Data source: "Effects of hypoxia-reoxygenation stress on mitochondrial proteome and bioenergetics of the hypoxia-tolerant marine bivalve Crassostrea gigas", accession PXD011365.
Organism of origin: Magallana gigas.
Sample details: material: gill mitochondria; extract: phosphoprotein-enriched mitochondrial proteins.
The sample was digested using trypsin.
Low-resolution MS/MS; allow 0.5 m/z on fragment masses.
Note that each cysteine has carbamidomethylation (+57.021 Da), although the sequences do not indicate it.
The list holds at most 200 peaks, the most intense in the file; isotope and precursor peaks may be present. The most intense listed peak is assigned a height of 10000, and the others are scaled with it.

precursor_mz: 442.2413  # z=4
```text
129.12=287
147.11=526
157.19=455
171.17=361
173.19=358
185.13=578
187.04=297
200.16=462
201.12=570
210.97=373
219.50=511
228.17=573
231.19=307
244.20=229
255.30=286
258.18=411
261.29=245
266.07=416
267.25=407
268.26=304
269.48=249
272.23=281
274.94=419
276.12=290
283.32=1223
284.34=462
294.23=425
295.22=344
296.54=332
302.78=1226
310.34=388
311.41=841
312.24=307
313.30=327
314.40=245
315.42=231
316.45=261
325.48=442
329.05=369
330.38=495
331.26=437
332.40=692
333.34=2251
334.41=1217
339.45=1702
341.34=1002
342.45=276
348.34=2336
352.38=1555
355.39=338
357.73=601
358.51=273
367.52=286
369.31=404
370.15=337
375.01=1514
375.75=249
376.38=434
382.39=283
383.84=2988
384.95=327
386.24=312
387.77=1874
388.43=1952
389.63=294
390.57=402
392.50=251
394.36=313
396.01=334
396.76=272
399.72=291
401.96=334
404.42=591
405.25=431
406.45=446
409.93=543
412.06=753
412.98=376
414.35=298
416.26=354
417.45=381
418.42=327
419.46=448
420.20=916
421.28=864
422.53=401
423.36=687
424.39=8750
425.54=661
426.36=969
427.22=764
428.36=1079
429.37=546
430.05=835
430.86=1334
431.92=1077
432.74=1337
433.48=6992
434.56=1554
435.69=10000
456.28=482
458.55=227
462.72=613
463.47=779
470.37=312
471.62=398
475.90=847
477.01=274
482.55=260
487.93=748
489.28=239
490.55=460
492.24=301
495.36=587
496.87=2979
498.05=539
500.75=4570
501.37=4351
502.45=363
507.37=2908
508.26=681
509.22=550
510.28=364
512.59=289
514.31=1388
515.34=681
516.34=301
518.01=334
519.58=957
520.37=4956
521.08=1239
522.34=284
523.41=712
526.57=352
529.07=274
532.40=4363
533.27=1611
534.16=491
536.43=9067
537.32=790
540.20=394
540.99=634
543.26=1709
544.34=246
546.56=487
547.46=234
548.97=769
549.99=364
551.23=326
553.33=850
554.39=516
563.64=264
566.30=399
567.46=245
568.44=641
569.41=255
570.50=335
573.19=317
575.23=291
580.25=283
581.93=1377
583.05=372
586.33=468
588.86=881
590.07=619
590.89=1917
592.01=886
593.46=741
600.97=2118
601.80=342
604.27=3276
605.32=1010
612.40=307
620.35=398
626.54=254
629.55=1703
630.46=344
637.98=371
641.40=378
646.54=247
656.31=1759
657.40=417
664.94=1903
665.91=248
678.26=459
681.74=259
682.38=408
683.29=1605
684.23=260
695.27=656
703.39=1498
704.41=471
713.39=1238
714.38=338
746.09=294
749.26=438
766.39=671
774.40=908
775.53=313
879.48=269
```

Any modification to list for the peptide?
No.

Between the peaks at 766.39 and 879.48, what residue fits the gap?
The gap comes to 113.09. The residue that fits is leucine or isoleucine (L/I), residue mass 113.08.

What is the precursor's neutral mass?
1764.936 Da, from (m/z − 1.00728) × 4.

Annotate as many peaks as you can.
y5++ at 302.78; b7++ at 348.34; b8++ at 383.84; y7++ at 387.77; b4-H2O+ or y12+++ at 420.20; b10++ at 496.87; y9++ at 500.75; b11++ at 532.40; y10++ at 536.43; b6+ at 566.30; b12++ at 581.93; y11++ at 600.97; y5+ at 604.27; y5+ 13C at 605.32; y12++ at 629.55; y13++ at 664.94; b7+ at 695.27; y6+ at 703.39; y6+ 13C at 704.41; b8+ at 766.39; y7+ at 774.40; y7+ 13C at 775.53; b9+ at 879.48

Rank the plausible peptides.
KHGDAGEAIIAVAEKEK (secure)

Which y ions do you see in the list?
y5, y6, y7, y9, y10, y11, y12 and y13.

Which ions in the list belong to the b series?
b6, b7, b8, b9, b10, b11 and b12.